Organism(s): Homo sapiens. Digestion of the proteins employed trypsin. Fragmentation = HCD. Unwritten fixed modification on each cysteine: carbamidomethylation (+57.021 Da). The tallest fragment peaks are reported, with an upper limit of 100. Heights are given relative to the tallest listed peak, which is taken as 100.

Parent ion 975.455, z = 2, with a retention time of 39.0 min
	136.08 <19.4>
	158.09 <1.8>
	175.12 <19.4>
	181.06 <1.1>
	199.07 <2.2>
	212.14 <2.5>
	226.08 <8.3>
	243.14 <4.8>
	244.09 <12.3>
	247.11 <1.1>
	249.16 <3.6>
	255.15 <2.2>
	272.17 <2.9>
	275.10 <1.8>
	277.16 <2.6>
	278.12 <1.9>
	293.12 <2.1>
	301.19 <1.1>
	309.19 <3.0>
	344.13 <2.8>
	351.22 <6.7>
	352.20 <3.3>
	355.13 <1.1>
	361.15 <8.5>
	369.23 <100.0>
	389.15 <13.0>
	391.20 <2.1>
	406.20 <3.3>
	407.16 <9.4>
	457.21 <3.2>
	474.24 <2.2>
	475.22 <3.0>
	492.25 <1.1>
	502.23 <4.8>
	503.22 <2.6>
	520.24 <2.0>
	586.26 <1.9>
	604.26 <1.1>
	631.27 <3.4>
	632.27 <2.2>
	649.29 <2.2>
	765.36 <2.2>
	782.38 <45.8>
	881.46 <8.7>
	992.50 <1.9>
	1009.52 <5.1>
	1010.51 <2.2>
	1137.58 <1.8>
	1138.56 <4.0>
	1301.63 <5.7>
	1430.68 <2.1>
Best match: ENYLEYQ[Deamidated]QVPNSDPPR
Confidence in the match: 0.90
Next best: ENYLEYQQ[Deamidated]VPNSDPPR (prob. 0.10)
Mods: deamidation on Q7; Elemental formula: C85H124N22O31; Theoretical neutral mass: 1948.8803 Da; Explained intensity: 89%; Backbone bonds with an ion: 11 of 15; Observed mass: 1948.895 Da; Residues whose order the peaks leave open: E1-N2, P10-D13
What each peak is, taking the likeliest candidate: 175.12 [y1] | 272.17 [y2] | 369.23 [y3] | 782.38 [y7] | 881.46 [y8] | 1009.52 [y9] | 1138.56 [y10] | 1301.63 [y11] | 1430.68 [y12] | 244.09 [b2] | 407.16 [b3] | 520.24 [b4] | 649.29 [b5] | 158.09 [y1-17] | 255.15 [y2-17] | 351.22 [y3-18] | 352.20 [y3-17] | 765.36 [y7-17] | 992.50 [y9-17] | 226.08 [b2-18] | 389.15 [b3-18] | 502.23 [b4-18] | 503.22 [b4-17] | 631.27 [b5-18] | 632.27 [b5-17] | 492.25 [a4] | 243.14 [internal-LE] | 249.16 [internal-YL-28] | 275.10 [internal-EY-18] | 277.16 [internal-YL] | 278.12 [internal-NY] | 293.12 [internal-EY] | 391.20 [internal-NYL] | 406.20 [internal-YLE] | 136.08 [immonium Y]